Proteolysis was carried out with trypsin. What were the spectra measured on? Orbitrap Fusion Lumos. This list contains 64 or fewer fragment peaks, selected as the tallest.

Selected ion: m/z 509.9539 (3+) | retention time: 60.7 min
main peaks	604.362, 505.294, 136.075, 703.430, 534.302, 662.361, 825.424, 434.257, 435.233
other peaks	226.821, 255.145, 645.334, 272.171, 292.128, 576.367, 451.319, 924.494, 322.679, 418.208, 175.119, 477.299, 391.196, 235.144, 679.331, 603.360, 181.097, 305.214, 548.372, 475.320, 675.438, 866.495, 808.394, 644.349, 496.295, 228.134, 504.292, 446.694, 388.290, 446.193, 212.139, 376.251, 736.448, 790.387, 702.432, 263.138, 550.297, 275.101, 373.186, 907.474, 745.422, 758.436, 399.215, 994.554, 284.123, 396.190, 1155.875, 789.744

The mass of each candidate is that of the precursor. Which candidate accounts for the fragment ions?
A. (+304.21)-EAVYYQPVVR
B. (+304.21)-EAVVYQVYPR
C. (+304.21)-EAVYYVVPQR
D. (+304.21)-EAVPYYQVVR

Option B.

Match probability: 0.99
Assigned peaks: y1 (175.119); y2 (272.171); y3 (435.233); y4 (534.302); y5 (662.361); y6 (825.424); y7 (924.494); b1 (434.257); b2 (505.294); b3 (604.362); b4 (703.430); b5 (866.495); b6 (994.554); y2-NH3 (255.145); y3-NH3 (418.208); y5-NH3 (645.334); y6-NH3 (808.394); y7-NH3 (907.474); a2 (477.299); a3 (576.367); a4 (675.438); QV internal (228.134); VY-CO internal (235.144); VY internal (263.138); YQ internal (292.128); VYQ internal (391.196); immonium Y (136.075); whole tag (305.214)